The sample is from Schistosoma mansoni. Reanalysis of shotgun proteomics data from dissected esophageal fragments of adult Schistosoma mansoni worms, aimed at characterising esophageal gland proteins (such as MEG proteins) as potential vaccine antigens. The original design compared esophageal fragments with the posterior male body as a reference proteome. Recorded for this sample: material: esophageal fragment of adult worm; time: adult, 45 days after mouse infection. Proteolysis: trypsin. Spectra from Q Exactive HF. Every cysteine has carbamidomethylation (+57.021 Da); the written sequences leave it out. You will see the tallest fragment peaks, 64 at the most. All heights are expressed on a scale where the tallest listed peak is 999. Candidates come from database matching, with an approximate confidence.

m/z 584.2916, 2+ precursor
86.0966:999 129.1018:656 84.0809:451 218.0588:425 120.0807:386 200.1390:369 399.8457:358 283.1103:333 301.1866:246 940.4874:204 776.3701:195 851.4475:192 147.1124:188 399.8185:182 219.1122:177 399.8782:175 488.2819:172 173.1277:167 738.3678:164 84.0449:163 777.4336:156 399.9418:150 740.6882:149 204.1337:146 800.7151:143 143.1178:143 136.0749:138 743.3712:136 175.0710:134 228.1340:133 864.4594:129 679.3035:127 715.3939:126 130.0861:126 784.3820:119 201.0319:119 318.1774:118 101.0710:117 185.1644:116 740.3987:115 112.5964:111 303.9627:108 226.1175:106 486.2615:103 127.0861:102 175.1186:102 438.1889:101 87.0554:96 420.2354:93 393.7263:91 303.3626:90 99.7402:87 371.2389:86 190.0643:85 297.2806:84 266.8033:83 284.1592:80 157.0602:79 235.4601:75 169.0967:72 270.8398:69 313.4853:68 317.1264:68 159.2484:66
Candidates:
#1 GCVINWHPGK (99%)
Modifications: only the fixed ones; Chemical formula: C52H78N16O13S; Calculated monoisotopic mass: 1166.5655 Da; Precursor error: +2.7 ppm; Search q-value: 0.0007; Source protein: Nucleosome assembly protein (A0A5K4F8R8); Protein positions: 230-239; Organism: Schistosoma mansoni; Neutral mass: 1166.569 Da; Stretches of unproven order: G1-C2, N5-H7
What each peak is:
mz,ion
84.0809,K-NH3 immonium
86.0966,L/I immonium
87.0554,N immonium
129.1018,y1-H2O
130.0861,y1-NH3
147.1124,y1
190.0643,a2
204.1337,y2
218.0588,b2
284.1592,y3-NH3
301.1866,y3
317.1264,b3
420.2354,y4-H2O
438.1889,internal NWH
738.3678,y6
851.4475,y7